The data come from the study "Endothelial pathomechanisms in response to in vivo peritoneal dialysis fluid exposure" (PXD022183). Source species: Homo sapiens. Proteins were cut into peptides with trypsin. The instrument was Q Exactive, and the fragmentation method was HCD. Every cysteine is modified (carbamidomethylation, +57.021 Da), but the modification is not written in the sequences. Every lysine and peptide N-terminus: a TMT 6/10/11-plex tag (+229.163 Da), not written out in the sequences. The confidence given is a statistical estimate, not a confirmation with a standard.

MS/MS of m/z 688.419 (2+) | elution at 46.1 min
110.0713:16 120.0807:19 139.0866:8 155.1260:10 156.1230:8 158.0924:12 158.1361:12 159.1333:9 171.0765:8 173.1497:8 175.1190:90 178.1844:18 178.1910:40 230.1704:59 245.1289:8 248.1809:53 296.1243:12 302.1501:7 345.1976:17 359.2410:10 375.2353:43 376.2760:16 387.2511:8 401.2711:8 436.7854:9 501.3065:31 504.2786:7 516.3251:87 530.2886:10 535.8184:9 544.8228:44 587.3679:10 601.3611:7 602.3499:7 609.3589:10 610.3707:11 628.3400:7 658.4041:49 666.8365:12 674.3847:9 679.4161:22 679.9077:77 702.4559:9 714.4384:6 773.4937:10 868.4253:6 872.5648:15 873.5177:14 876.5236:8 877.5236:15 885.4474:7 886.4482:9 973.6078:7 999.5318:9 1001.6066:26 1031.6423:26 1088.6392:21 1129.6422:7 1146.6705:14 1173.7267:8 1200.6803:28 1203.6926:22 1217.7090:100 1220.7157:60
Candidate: DKAVESLR
Match confidence: near certain, 99%
Close rivals: none found
Modifications: only the fixed ones
Elemental formula: C54[13C]8H108N14[15N]2O18
Monoisotopic mass: 1374.8237 Da
Bond coverage: 7 of 7
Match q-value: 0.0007
Precursor neutral mass: 1374.823 Da
Peak identities: y(1)-NH3 158.0924 | y(1) 175.1190 | tag ion 230.1704 | b(1) 345.1976 | y(3) 375.2353 | b(4)²⁺ 436.7854 | b(5)²⁺ 501.3065 | y(4) 504.2786 | y(7)²⁺ 516.3251 | b(6)-H2O²⁺ 535.8184 | b(6)²⁺ 544.8228 | b(7)²⁺ 601.3611 | y(6) 674.3847 | parent-H2O²⁺ 679.4161 | parent-NH3²⁺ 679.9077 | b(2) 702.4559 | b(3) 773.4937 | b(4) 872.5648 | a(5) 973.6078 | b(5) 1001.6066 | y(7) 1031.6423 | b(6) 1088.6392